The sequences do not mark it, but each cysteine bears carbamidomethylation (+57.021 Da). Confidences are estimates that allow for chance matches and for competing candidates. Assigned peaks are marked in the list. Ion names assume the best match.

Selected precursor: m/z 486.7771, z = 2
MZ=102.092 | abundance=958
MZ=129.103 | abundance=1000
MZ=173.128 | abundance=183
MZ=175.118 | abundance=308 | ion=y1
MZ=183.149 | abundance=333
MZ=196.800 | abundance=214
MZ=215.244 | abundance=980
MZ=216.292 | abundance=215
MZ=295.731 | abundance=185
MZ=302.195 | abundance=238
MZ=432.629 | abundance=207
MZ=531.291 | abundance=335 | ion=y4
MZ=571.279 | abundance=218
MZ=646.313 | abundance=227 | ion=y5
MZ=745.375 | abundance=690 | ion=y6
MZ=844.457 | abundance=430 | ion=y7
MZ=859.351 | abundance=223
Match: KVVDELNR
How sure: 99%
PTMs: none
Theoretical neutral mass: 971.5400 Da
Precursor error: -0.4 ppm
Protein's organism: Mycobacterium tuberculosis
Precursor neutral mass: 971.540 Da
Order not shown by the fragments: E5-N7

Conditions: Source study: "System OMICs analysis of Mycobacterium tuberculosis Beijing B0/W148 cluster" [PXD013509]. The origin of the sample is Mycobacterium tuberculosis. Experimental condition: material: cells; medium: Middlebrook 7H9 with OADC; extract: whole-cell lysate, in-gel trypsin digest. Digestion protease: trypsin. Tandem mass spectra were obtained on Q Exactive.